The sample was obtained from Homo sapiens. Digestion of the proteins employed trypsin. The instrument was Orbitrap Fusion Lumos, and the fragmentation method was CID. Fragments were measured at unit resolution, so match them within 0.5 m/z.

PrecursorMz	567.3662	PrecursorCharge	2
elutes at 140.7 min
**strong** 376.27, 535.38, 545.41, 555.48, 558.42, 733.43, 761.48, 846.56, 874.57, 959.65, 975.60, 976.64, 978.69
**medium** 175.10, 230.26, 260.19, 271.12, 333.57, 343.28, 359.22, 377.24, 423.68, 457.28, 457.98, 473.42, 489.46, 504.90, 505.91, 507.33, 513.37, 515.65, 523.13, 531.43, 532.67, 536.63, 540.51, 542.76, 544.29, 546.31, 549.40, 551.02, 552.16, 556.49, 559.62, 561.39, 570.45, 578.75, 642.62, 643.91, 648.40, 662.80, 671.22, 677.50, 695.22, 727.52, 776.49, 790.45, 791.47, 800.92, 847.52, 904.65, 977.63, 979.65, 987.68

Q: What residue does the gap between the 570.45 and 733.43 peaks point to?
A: gap=162.98; residue=tyrosine (Y); residue mass=163.06

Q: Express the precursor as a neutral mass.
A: The value is 1132.718 Da, the product of (m/z − 1.00728) and 2.

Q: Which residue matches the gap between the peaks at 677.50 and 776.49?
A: Observed 98.99, residue mass 99.07, matched to valine (V).

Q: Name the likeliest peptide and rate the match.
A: [+229.1629]-GAVLYLLR
Posterior probability: 99%

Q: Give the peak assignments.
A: y1 175.10, y2-NH3 271.12, b3 457.28, prec-H2O^2 558.42, b4 570.45, y5 677.50, b5 733.43, y6 776.49, b6 846.56, b7 959.65

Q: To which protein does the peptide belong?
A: Probable E3 ubiquitin-protein ligase HERC3 (HERC3, Q15034), residues 565 to 572.

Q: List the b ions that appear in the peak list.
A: b3, b4, b5, b6 and b7.

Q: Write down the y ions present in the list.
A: y1, y5 and y6.

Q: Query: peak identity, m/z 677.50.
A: For m/z 677.50, the assignment is y5: the last 5 residues (LYLLR), charge 1+.